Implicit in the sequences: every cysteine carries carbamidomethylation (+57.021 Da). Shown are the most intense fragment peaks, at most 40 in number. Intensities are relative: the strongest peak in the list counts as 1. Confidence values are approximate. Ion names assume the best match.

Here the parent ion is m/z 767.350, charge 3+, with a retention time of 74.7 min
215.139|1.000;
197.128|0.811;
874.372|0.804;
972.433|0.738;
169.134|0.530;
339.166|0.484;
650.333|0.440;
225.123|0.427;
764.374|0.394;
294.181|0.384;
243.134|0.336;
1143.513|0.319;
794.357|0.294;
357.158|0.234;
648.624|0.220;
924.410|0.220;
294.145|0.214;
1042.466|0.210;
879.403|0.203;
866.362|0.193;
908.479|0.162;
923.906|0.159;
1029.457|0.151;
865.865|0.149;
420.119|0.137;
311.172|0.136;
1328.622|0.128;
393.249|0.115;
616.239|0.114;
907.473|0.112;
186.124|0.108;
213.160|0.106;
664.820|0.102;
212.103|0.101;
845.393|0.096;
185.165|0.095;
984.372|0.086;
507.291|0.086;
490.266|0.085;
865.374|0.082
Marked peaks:
| m/z | ion |
|---|---|
| 294.181 | y2 |
| 393.249 | y3 |
| 197.128 | y3^2 |
| 650.333 | y5 |
| 764.374 | y6 |
| 879.403 | y7 |
| 1042.466 | y8 |
| 1143.513 | y9 |
| 1328.622 | y11 |
| 664.820 | y11^2 |
| 794.357 | y14^2 |
| 923.906 | y16^2 |
| 972.433 | y17^2 |
| 648.624 | y17^3 |
| 1029.457 | y18^2 |
| 243.134 | b2 |
| 225.123 | b2-H2O |
| 339.166 | b3-H2O |
| 865.374 | b16-H2O^2 |
| 865.865 | b16-NH3^2 |
| 215.139 | a2 |
| 186.124 | int GK |
| 212.103 | int NP |
| 311.172 | int NPV |
| 357.158 | int PVC |
| 420.119 | int CGSD |
| 616.239 | int PVCGSD |
| 866.362 | b16-NH3^2 iso1 |
| 924.410 | y16^2 iso1 |
Match: ELNPVCGSDGKTYDNPCVFK, probability 0.99
Theoretical neutral mass: 2299.0249 Da
Explained intensity: 78%
Backbone bonds with an ion: 12 of 19
Protein: Kazal-like domain-containing protein (NEMVEDRAFT_v1g205537, A7S1Y8)
Species: Nematostella vectensis
Observed mass: 2299.028 Da

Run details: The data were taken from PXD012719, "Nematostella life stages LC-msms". Biological source: Nematostella vectensis. The enzyme used for digestion was trypsin. The mass spectrometer used was Q Exactive, with HCD as the fragmentation method.